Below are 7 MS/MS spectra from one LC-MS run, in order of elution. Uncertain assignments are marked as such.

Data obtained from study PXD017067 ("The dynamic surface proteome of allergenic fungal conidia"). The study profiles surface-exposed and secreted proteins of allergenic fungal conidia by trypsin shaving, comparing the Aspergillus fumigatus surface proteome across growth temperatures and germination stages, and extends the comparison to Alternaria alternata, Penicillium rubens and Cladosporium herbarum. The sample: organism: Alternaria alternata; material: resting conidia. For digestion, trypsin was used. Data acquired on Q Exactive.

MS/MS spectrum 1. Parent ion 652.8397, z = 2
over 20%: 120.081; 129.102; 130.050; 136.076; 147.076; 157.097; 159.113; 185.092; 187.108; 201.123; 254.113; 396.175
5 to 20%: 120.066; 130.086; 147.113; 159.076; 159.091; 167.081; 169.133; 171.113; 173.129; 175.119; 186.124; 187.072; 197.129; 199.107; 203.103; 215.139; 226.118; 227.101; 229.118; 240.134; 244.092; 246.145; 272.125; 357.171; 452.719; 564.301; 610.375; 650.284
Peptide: PSSLDQLKASGTT (65%)
Fragment matches:
  120.066 y1
  157.097 a2
  167.081 b2-H2O
  185.092 b2
  203.103 y2-H2O
  254.113 b3-H2O
  272.125 b3
  564.301 y6

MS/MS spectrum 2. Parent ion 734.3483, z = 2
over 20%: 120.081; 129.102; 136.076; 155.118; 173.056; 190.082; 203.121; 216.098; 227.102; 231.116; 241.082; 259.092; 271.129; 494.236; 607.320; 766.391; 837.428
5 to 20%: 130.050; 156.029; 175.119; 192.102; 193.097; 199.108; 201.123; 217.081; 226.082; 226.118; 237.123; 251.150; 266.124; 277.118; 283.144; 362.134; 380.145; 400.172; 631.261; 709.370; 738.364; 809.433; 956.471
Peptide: VMIDLHGAPESQNG (85%)
Mass error: -0.2 ppm | Intensity explained: 28% | Cleavages seen: 5 of 13
Fragment matches:
  173.056 y2-NH3
  190.082 y2
  203.121 a2
  226.118 internal GAP
  231.116 b2
  266.124 internal HGA
  709.370 b6
  766.391 b7
  809.433 a8
  837.428 b8

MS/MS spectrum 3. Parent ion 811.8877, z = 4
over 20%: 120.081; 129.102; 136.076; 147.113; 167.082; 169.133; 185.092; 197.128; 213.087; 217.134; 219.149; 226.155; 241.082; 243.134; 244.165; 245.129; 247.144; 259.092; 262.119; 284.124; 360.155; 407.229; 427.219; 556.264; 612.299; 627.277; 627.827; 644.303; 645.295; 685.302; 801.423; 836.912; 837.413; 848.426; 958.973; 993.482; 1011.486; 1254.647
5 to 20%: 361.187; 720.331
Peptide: VFNPDAPSLEEEPFDTTTPDQLHEKYPK (90%)
Mass error: -1.0 ppm | Intensity explained: 87% | Cleavages seen: 10 of 27
Fragment matches:
  120.081 imm F
  129.102 y1-H2O
  136.076 imm Y
  147.113 y1
  167.082 internal PS-H2O
  185.092 internal PS
  213.087 internal PD
  217.134 internal PF-CO
  219.149 a2
  226.155 y2-H2O
  241.082 internal EE-H2O
  243.134 internal LE
  244.165 y2
  245.129 internal PF
  247.144 b2
  259.092 internal EE
  262.119 internal FN
  284.124 internal PDA
  360.155 internal PFD
  361.187 b3
  407.229 y3
  427.219 internal PSLE
  556.264 internal PSLEE
  627.277 b6-NH3
  627.827 y10²⁺
  644.303 b6
  685.302 internal PSLEEE
  720.331 internal PDQLHE
  801.423 y6
  836.912 y14²⁺
  837.413 y14²⁺ iso1
  958.973 y16²⁺
  1254.647 y10

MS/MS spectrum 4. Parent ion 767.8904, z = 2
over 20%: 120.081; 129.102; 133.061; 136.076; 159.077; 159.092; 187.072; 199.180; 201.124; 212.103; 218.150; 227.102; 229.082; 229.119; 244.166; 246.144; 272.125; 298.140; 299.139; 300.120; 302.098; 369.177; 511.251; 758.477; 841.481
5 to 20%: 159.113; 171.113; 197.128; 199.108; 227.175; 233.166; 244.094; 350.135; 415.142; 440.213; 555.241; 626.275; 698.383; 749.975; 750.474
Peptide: LDVKDQSAVDAFLN (30%)
Fragment matches:
  120.081 imm F
  133.061 y1
  201.124 a2
  229.119 b2
  246.144 y2

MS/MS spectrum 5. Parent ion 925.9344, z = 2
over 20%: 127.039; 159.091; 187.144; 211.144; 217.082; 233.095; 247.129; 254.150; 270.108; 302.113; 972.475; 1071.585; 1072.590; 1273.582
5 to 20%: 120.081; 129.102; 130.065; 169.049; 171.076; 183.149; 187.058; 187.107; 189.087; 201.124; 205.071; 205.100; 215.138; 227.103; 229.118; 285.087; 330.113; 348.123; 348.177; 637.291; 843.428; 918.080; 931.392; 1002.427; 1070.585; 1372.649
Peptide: GTLANRETEWDVMTDL (90%)
Mass error: +1.4 ppm | Intensity explained: 39% | Cleavages seen: 6 of 15
Fragment matches:
  159.091 imm W
  229.118 y2-H2O
  247.129 y2
  254.150 b3-H2O
  330.113 internal MTD-H2O
  348.123 internal MTD
  348.177 y3
  637.291 b11²⁺
  843.428 b8
  972.475 b9
  1273.582 b11
  1372.649 b12

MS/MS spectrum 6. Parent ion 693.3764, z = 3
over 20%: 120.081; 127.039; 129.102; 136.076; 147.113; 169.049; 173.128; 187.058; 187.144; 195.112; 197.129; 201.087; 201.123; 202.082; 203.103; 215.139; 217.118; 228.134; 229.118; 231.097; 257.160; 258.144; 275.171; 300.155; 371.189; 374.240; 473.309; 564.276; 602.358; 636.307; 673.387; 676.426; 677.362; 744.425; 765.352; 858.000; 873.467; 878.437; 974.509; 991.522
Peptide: SNPSHIELILTEAAEVVQK (99%)
Mass error: +0.9 ppm | Intensity explained: 76% | Cleavages seen: 13 of 18
Fragment matches:
  129.102 y1-H2O
  147.113 y1
  187.144 internal LT-CO
  197.129 internal LT-H2O
  201.087 internal EA
  201.123 internal EV-CO
  202.082 b2
  203.103 internal TE-CO
  215.139 internal LT
  228.134 internal VQ
  229.118 internal EV
  231.097 internal TE
  257.160 y2-H2O
  258.144 y2-NH3
  275.171 y2
  300.155 internal AEV
  371.189 internal AAEV
  374.240 y3
  473.309 y4
  564.276 internal PSHIE
  636.307 b6
  673.387 y6
  677.362 internal PSHIEL
  744.425 y7
  765.352 b7
  873.467 y8
  878.437 b8
  974.509 y9
  991.522 b9

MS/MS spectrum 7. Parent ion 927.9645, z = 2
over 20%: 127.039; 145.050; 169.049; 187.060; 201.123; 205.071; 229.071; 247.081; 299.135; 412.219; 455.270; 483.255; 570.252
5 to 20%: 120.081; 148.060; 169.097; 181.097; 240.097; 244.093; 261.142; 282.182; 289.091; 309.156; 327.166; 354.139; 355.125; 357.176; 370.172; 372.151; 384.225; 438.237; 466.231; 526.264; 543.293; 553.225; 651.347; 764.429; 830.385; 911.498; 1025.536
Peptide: APSNLPAIFNPTQQDIE (99%)
Mass error: -0.8 ppm | Intensity explained: 20% | Cleavages seen: 9 of 16
Fragment matches:
  120.081 imm F
  148.060 y1
  169.097 b2
  261.142 y2
  370.172 b4
  466.231 b5-NH3
  483.255 b5
  651.347 b7
  764.429 b8
  830.385 y7
  911.498 b9
  1025.536 b10